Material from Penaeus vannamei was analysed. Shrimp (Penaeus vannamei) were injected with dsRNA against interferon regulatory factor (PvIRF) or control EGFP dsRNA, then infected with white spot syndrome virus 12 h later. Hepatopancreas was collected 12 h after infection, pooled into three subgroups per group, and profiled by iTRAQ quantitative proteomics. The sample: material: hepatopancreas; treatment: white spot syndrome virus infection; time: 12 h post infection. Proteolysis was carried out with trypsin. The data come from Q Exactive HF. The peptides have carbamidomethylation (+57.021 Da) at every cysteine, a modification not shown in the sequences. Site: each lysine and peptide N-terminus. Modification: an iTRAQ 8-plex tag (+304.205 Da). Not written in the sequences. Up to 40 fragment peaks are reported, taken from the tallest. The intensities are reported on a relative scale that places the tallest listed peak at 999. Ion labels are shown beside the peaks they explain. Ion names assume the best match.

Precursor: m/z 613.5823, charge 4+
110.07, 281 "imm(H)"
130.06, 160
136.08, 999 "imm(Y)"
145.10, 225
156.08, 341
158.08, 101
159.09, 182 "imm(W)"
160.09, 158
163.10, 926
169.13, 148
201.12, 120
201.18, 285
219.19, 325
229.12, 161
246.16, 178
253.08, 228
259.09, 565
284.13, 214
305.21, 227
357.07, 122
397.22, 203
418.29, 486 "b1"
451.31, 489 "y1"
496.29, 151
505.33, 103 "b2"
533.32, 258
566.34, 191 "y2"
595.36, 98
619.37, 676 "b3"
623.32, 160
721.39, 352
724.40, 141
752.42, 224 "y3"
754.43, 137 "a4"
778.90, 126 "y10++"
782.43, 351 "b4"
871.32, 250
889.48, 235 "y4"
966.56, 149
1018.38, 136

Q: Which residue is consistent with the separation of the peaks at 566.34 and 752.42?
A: That is a gap of 186.08, so it matches tryptophan (W) (residue mass 186.08).

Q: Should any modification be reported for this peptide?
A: No, none to report.

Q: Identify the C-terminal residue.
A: It is lysine (K).

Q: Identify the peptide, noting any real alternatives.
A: LSNYLNPVDELHWDK
Estimated confidence: secure, 99%

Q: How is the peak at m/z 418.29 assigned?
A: The peak at m/z 418.29 comes from b1, that is, the first residue (L), charge 1+.